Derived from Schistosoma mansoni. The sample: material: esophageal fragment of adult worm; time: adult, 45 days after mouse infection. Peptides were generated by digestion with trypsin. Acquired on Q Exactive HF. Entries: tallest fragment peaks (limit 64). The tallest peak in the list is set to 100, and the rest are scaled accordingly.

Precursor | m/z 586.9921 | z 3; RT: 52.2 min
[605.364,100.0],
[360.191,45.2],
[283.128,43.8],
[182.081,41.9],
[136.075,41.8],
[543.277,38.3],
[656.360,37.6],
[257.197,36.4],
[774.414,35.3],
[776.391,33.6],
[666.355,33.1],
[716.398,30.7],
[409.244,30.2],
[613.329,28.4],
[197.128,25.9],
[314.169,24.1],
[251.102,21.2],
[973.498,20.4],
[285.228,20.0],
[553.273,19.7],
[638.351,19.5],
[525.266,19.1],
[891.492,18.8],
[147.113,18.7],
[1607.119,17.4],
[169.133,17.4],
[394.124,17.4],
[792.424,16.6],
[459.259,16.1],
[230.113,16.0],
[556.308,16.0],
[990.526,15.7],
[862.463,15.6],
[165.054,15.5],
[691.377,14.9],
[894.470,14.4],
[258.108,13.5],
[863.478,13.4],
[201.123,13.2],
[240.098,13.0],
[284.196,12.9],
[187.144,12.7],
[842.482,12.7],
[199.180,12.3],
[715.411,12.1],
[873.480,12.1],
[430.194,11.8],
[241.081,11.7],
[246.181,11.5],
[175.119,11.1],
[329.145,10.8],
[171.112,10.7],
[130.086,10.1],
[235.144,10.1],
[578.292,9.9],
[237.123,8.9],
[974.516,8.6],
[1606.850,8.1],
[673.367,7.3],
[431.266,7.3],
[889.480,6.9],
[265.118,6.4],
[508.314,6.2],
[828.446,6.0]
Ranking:
#1 ITQAELIQEQPVYVK, probability 0.99
Formula: C80H131N19O25; Cleavages seen: 10 of 14; Source protein: SH3_10 domain-containing protein (A0A5K4F489)
Ions assigned:
- y(1)-NH3, 130.086
- imm Y, 136.075
- y(1), 147.113
- a(2), 187.144
- b(2)-H2O, 197.128
- y(2), 246.181
- int. AEL, 314.169
- int. QAE, 329.145
- int. PVY, 360.191
- y(3), 409.244
- int. TQAE, 430.194
- int. PVYV, 459.259
- y(4), 508.314
- b(5)-H2O, 525.266
- b(5), 543.277
- y(5), 605.364
- b(6)-H2O, 638.351
- b(6), 656.360
- y(11)++, 673.367
- y(6)-NH3, 716.398
- y(7), 862.463
- y(8)-NH3, 973.498
- y(8), 990.526